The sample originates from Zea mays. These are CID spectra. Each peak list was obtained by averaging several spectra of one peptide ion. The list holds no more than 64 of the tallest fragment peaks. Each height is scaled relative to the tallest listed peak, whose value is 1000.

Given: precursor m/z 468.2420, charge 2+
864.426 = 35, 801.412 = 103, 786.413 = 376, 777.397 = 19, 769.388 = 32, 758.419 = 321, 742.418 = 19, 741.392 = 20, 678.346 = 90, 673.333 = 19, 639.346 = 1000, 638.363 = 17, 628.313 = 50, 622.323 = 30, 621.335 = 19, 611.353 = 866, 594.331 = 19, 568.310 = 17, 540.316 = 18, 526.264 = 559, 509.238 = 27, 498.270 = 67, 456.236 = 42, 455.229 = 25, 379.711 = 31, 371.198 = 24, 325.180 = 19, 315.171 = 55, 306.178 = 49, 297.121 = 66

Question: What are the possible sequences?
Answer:
#1 ASRPNLFM [99%]

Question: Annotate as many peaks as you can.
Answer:
mz,ion
297.121,y2
777.397,y6
864.426,y7
315.171,b3
526.264,b5
639.346,b6
786.413,b7
509.238,b5-NH3
621.335,b6-H2O
622.323,b6-NH3
769.388,b7-NH3
498.270,a5
611.353,a6
758.419,a7
325.180,PNL internal
455.229,SRPN internal

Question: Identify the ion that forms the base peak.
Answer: It is b6 at m/z 639.346: the first 6 residues (ASRPNL), charge 1+.